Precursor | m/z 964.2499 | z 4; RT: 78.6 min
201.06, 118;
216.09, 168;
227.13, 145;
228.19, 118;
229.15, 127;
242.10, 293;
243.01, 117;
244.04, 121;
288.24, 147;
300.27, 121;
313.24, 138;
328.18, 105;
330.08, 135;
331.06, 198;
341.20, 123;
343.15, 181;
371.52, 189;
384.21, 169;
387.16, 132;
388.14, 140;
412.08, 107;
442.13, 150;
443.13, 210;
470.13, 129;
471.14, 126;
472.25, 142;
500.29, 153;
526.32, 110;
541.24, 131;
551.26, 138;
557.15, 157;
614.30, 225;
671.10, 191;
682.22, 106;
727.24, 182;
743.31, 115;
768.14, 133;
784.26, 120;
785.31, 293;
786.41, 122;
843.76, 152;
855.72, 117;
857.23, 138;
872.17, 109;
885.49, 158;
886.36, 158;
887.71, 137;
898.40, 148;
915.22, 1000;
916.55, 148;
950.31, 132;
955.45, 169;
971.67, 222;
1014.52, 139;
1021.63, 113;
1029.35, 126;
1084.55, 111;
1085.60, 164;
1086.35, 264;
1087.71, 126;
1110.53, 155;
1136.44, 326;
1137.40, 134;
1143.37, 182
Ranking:
1. LITNDEVEDILNTLTEVLPTGKFTSGPYLEQFEK (probable, 90%)
Explained intensity: 29%
Species: Bacillus subtilis
Order not fixed by the main ion series: E6-V7, E8-D9, I10-L14, E16-V17, P19-S25, G26-E30, Q31-K34
Fragment matches:
ion	m/z
y4	551.26
y9	1110.53
y16²⁺	915.22
y17²⁺	971.67
y19²⁺	1085.60
y20²⁺	1136.44
b2	227.13
b3	328.18
b4	442.13
b5	557.15
b7	785.31
b9	1029.35
b7 iso1	786.41

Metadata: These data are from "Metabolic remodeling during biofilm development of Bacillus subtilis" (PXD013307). The sample is from Bacillus subtilis subsp. subtilis NCIB 3610 = ATCC 6051 = DSM 10. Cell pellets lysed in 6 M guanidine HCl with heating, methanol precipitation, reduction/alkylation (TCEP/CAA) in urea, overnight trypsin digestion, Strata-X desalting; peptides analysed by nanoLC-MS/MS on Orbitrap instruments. The sample: strain: NCIB 3610; material: pellicle biofilm cells; time: 28 h. Protein cleavage by trypsin. The peptide ions were fragmented by HCD. Fragment masses are of low resolution, good to about 0.5 m/z.